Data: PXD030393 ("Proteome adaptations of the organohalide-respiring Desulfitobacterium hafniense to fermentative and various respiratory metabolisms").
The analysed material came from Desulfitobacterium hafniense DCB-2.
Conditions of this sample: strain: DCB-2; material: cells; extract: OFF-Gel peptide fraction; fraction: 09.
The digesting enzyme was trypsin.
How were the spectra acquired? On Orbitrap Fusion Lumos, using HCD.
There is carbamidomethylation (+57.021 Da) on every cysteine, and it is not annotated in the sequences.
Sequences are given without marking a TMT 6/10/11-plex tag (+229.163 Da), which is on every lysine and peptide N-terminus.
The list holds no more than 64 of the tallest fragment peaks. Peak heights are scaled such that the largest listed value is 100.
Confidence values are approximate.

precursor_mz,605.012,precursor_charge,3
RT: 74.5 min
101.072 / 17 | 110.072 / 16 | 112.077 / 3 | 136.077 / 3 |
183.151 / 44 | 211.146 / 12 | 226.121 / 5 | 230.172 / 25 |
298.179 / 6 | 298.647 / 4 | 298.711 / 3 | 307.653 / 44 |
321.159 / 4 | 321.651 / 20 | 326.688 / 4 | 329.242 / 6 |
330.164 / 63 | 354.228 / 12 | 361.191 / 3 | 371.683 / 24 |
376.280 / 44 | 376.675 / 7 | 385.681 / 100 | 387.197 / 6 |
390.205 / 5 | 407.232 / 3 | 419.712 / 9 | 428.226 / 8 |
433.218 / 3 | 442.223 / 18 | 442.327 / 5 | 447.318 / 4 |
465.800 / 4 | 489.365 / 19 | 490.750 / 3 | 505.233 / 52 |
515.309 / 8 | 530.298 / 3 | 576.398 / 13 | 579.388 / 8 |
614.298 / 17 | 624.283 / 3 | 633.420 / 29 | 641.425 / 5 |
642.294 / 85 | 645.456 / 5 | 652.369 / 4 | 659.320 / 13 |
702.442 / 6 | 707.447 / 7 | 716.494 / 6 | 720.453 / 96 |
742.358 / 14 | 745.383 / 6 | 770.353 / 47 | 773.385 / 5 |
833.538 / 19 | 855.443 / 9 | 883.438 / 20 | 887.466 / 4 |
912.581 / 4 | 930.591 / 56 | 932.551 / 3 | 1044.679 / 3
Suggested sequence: CDHQLPISGSIK
P(correct): 99%
Modified residues: only the fixed ones; Explained intensity: 73%; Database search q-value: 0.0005; Protein match: Probable D-serine dehydratase (dsdA, Q24WR0); Organism: Desulfitobacterium hafniense; Measured neutral mass: 1812.014 Da; Order not shown by the fragments: none
Peak annotations: 101.07: imm. Q; 110.07: imm. H; 183.15: int. LP-CO; 211.15: int. LP; 230.17: intact tag; 298.18: int. PIS; 321.65: b(3)^2; 376.28: y(1); 376.68: b(4)-H2O^2; 385.68: b(4)^2; 390.21: b(1); 433.22: b(5)-H2O^2; 442.22: b(5)^2; 465.80: y(7)^2; 489.37: y(2); 490.75: b(6)^2; 505.23: b(2); 576.40: y(3); 614.30: a(3); 624.28: b(3)-H2O; 633.42: y(4); 642.29: b(3); 702.44: y(5)-H2O; 720.45: y(5); 742.36: a(4); 770.35: b(4); 833.54: y(6); 855.44: a(5); 883.44: b(5); 912.58: y(7)-H2O; 930.59: y(7)